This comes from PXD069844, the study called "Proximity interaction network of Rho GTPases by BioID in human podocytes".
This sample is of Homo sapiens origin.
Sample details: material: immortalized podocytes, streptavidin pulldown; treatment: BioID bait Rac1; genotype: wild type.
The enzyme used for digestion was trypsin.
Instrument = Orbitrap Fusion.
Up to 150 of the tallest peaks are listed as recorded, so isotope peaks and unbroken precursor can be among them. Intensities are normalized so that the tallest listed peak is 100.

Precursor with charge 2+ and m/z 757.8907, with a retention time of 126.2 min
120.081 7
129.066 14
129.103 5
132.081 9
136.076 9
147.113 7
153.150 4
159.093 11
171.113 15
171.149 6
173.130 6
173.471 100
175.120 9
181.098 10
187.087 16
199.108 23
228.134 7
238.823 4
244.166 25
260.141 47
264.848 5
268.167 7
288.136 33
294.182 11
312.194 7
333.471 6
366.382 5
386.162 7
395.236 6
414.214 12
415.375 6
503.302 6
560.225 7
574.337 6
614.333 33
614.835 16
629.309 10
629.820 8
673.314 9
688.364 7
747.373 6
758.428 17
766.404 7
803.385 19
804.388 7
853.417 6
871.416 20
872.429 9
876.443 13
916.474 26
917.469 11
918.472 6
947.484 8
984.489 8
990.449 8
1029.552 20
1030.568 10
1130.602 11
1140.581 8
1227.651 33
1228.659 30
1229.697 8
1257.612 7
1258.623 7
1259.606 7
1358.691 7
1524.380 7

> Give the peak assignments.
147.113 -> y_1, 244.166 -> y_2, 688.364 -> y_6, 803.385 -> y_7, 916.474 -> y_8, 1029.552 -> y_9, 1130.602 -> y_10, 1227.651 -> y_11, 614.333 -> y_11 2+, 288.136 -> b_2, 129.103 -> y_1-H2O, 260.141 -> a_2, 294.182 -> internal PTI-H2O, 312.194 -> internal PTI, 159.093 -> imm W, 614.835 -> y_11 2+ isotope, 804.388 -> y_7 isotope, 917.469 -> y_8 isotope, 918.472 -> y_8 2nd isotope, 1228.659 -> y_11 isotope

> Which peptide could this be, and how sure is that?
TWPTILDTDDIPK
How sure: 0.99

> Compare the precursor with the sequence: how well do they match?
The error is +0.3 ppm relative to the theoretical m/z of 757.8905.